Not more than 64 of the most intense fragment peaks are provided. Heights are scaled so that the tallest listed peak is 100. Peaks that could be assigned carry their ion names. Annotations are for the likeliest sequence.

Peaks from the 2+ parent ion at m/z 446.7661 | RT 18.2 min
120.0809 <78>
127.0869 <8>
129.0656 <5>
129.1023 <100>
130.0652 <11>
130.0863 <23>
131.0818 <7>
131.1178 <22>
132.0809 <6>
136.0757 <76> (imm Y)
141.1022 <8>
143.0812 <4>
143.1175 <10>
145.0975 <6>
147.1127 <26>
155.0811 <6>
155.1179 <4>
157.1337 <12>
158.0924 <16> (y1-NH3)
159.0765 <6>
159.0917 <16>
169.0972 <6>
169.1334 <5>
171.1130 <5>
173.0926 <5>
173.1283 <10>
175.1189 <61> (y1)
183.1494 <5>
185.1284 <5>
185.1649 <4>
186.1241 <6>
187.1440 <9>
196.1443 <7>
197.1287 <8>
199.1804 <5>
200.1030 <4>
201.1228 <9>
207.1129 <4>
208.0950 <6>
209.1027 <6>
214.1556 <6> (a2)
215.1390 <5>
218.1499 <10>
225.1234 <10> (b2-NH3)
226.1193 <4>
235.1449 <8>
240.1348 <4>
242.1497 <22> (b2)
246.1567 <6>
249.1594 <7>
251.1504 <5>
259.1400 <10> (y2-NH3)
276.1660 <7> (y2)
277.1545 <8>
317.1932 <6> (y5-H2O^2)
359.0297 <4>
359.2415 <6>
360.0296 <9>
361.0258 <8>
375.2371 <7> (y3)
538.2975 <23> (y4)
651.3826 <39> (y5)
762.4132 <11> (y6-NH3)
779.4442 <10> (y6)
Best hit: IQIYVTR (very strong)
PTMs: none
Formula: C41H69N11O11
Calculated mass: 891.5178 Da
Mass error: -0.2 ppm
Explained intensity: 35%
Bonds covered: 6 of 6
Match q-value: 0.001

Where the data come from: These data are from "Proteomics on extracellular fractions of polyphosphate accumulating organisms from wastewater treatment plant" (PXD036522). Conditions of this sample: organism: polyphosphate accumulating organism enrichment (Ca. Accumulibacter, Dechloromonas); material: extracellular polymeric substances of enrichment biomass; treatment: 13C-acetate labelling; medium: mineral medium with acetate and yeast extract; setting: anaerobic-aerobic sequencing batch reactor, end of aerobic phase; extract: alkaline EPS extraction (0.1 M NaOH, 80 °C). Protease: trypsin. Setup: Q Exactive, HCD.